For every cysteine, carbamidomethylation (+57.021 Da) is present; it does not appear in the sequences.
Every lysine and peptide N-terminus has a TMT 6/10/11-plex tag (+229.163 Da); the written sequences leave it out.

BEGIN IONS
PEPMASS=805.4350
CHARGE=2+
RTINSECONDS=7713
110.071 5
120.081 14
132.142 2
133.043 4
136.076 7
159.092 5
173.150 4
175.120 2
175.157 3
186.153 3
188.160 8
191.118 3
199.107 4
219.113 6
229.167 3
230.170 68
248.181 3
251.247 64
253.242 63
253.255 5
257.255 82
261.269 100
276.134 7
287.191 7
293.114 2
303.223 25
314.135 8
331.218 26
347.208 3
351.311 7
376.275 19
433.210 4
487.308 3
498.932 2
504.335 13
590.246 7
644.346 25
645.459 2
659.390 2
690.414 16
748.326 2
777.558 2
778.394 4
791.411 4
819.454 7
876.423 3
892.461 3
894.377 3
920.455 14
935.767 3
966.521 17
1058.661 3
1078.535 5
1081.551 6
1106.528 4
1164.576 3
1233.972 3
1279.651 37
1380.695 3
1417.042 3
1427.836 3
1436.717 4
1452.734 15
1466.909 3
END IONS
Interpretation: TPTDFEWQK
Posterior probability: 0.99
Elemental formula: C69[13C]8H114N14[15N]2O21 | Calculated mass: 1608.8554 Da | Mass error: +0.1 ppm | Matched intensity: 41% | Source protein: Dynein heavy chain, axonemal (MGAL_10B002493, A0A8B6FN07) | Location: 1248-1256 | Precursor neutral mass: 1608.855 Da
Fragment ions:
120.081 → imm F
159.092 → imm W
230.170 → tag ion
303.223 → a1
314.135 → internal PTD
331.218 → b1
376.275 → y1
487.308 → y2-NH3
504.335 → y2
590.246 → internal PTDFE
644.346 → b4
690.414 → y3
791.411 → b5
819.454 → y4
892.461 → a6
920.455 → b6
966.521 → y5
1078.535 → a7
1081.551 → y6
1106.528 → b7
1279.651 → y8

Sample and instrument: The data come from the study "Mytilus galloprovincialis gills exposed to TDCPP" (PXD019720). Source organism: Mytilus galloprovincialis. The sample: run type: fraction series; material: gills; mixed conditions: control, solvent control (acetone) and TDCPP 10 µg/L at 7 and 28 days; extract: high pH reversed-phase peptide fraction; fraction: fraction 5. Digestion enzyme: trypsin. Instrument of acquisition: LTQ Orbitrap Elite.